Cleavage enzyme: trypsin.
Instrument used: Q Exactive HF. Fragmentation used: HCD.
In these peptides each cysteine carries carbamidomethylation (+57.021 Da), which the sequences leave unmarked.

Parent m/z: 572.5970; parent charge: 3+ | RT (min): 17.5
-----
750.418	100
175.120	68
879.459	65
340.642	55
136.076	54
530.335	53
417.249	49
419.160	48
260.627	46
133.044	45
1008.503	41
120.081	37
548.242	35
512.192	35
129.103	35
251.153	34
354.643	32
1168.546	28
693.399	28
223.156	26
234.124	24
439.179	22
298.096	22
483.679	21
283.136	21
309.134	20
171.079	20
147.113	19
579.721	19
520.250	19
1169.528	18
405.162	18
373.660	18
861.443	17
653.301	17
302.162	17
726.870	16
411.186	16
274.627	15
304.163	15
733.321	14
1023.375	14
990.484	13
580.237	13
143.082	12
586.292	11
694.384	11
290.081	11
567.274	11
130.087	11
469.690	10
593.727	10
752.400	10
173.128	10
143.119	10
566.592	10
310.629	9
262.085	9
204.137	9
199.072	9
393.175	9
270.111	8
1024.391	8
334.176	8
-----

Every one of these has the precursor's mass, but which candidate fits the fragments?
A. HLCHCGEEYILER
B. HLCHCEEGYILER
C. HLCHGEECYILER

The answer is B.

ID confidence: 99%
What each peak is: 750.42 y6+ | 175.12 y1+ | 879.46 y7+ | 136.08 immonium Y | 530.34 y4+ | 417.25 y3+ | 419.16 b6++ | 133.04 immonium C(cam) | 1008.50 y8+ | 548.24 b4+ | 512.19 b8++ | 251.15 b2+ | 354.64 b5++ | 1168.55 y9+ | 693.40 y5+ | 223.16 a2+ | 298.10 internal CH | 483.68 b7++ | 520.25 a4+ | 861.44 y7-H2O+ | 653.30 y10++ | 411.19 b3+ | 274.63 b4++ | 304.16 y2+ | 733.32 y11++ | 1023.38 b8+ | 990.48 y8-H2O+ | 290.08 internal CE | 593.73 b9++ | 566.59 parent-H2O+++ | 262.09 internal CE-CO | 393.18 b3-H2O+ | 334.18 internal GYI